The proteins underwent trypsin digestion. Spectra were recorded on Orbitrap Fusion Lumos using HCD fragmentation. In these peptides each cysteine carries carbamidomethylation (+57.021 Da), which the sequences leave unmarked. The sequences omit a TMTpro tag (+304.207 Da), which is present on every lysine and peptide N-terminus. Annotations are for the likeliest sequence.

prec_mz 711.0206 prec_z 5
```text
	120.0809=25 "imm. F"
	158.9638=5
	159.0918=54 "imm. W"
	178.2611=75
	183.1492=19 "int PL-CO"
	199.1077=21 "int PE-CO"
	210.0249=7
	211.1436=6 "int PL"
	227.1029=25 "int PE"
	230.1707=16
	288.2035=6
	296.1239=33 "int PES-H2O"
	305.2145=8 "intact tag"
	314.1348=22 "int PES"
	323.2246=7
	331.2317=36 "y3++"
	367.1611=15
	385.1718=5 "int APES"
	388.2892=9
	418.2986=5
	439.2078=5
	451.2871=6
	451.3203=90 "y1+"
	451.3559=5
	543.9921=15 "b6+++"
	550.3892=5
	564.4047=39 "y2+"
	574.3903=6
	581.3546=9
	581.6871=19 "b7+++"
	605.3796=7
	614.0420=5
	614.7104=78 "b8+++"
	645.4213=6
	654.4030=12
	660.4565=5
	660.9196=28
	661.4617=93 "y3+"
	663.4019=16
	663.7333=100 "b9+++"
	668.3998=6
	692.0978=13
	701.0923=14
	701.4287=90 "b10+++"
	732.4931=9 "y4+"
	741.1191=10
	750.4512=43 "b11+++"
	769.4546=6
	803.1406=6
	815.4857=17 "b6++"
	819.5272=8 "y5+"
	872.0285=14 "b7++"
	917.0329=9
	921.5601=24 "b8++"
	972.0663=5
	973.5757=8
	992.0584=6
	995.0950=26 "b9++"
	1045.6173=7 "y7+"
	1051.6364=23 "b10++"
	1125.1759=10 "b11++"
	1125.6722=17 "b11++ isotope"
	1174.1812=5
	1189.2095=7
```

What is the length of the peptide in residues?
It has 20 residues.

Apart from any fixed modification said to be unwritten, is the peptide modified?
Nope.

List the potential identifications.
ESKKEDLVFIFWAPESAPLK (very strong)

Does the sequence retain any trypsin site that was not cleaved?
2, located after K3 and K4.